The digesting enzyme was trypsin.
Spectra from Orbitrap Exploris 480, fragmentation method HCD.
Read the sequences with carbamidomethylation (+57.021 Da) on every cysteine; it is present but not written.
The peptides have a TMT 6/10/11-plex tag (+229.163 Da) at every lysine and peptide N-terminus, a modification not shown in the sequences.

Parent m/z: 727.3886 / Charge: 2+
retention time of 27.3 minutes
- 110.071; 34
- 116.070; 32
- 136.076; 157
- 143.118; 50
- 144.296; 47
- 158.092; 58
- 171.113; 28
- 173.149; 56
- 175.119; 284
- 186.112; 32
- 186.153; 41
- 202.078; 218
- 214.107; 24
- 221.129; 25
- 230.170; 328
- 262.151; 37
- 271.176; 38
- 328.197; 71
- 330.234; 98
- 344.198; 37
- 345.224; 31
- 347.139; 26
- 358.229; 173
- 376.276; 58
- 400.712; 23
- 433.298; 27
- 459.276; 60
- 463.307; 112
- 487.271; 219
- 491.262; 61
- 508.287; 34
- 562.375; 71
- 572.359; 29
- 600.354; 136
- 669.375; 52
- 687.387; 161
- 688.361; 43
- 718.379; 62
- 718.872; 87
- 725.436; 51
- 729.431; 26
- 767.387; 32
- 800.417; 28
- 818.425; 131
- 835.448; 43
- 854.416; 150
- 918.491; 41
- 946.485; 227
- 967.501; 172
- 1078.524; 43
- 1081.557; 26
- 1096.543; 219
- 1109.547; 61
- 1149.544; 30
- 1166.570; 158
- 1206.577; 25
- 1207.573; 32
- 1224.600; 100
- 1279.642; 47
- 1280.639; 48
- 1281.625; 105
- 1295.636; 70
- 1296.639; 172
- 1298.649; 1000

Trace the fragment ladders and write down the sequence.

At charge 2+, a precursor m/z of 727.3886 gives a neutral mass of 1452.763 Da.

The y ladder begins at 19.018 (water plus a proton) and is read from the C-terminus:
y1 175.119: +156.101 = R
y3 345.224: +170.105 = a gap (could be A + V, or G + L/I, in either order)
y4 508.287: +163.063 = Y
y6 767.387: +259.100 = a gap (could be C(+57.02) + V, or M + Q, in either order)
y7 854.416: +87.029 = S
y8 967.501: +113.085 = L/I
y9 1096.543: +129.042 = E
Beyond the last y ion, up to the whole peptide (MH+): 357.23 = Q with the terminal +229.16

The b ladder begins at 1.007 (a proton) and is read from the N-terminus:
b1 358.229: +357.222 = Q with the terminal +229.16
b2 487.271: +129.042 = E
b3 600.354: +113.083 = L/I
b4 687.387: +87.033 = S
b5 818.425: +131.038 = M
b6 946.485: +128.060 = Q
b7 1109.547: +163.062 = Y
b8 1166.570: +57.023 = G
b9 1279.642: +113.072 = L/I
Delta mass, final b ion to full peptide (MH+ minus water): 156.12 = R

The spectrum is assigned to QEISMQYGIR, calculated mass 1452.760 Da. Note that the steps do not separate L from I.

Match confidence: secure
Marked peaks: 175.119: y1; 345.224: y3; 508.287: y4; 767.387: y6; 854.416: y7; 967.501: y8; 1096.543: y9; 358.229: b1; 487.271: b2; 600.354: b3; 687.387: b4; 818.425: b5; 946.485: b6; 1109.547: b7; 1166.570: b8; 1279.642: b9; 158.092: y1-NH3; 271.176: y2-NH3; 328.197: y3-NH3; 491.262: y4-NH3; 1078.524: y9-H2O; 669.375: b4-H2O; 800.417: b5-H2O; 1149.544: b8-NH3; 330.234: a1; 459.276: a2; 572.359: a3; 918.491: a6; 1081.557: a7; 718.379: precursor-H2O 2+; 718.872: precursor-NH3 2+; 143.118: internal GI-CO; 171.113: internal GI; 347.139: internal SMQ; 136.076: imm. Y; 230.170: cleaved tag; 1280.639: b9 13C